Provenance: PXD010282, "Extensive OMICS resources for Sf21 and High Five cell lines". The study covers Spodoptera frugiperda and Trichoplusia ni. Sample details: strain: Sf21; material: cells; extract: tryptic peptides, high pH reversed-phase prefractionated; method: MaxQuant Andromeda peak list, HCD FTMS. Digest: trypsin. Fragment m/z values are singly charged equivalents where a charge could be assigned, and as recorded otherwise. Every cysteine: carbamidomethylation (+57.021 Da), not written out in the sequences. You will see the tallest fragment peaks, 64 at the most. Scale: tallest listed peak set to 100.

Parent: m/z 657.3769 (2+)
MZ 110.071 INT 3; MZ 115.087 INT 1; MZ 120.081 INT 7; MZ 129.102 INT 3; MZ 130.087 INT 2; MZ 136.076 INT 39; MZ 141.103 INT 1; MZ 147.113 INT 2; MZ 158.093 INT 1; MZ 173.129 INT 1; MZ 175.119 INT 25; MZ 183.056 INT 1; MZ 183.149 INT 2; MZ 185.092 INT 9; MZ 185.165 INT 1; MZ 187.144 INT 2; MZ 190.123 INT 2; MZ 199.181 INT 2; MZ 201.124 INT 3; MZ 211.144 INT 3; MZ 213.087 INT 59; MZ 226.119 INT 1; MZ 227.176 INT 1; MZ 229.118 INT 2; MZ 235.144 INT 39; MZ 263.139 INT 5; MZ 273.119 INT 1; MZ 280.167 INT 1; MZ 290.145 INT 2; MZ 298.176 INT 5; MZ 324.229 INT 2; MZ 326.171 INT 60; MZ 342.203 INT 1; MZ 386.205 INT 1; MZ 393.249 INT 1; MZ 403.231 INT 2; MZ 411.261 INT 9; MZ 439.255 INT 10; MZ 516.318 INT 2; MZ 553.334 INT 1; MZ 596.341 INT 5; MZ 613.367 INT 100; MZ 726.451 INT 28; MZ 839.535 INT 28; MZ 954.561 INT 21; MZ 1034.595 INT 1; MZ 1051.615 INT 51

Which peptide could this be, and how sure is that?
YVPDILPILDR [firm]

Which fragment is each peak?
136.076 is Imm-Y; 158.093 is y1-NH3; 175.119 is y1; 183.149 is LP-CO internal; 185.092 is PD-CO internal; 199.181 is IL-CO internal; 201.124 is DI-CO internal; 211.144 is LP internal; 213.087 is PD internal; 227.176 is IL internal; 229.118 is DI internal; 235.144 is a2; 263.139 is b2; 273.119 is y2-NH3; 290.145 is y2; 324.229 is ILP internal; 326.171 is PDI internal; 342.203 is DIL internal; 386.205 is y3-NH3; 403.231 is y3; 439.255 is PDIL internal; 516.318 is y4; 596.341 is y5-NH3; 613.367 is y5; 726.451 is y6; 839.535 is y7; 954.561 is y8; 1034.595 is y9-NH3; 1051.615 is y9

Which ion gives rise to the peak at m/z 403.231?
The peak at m/z 403.231 is y3: the last 3 residues (LDR), charge 1+.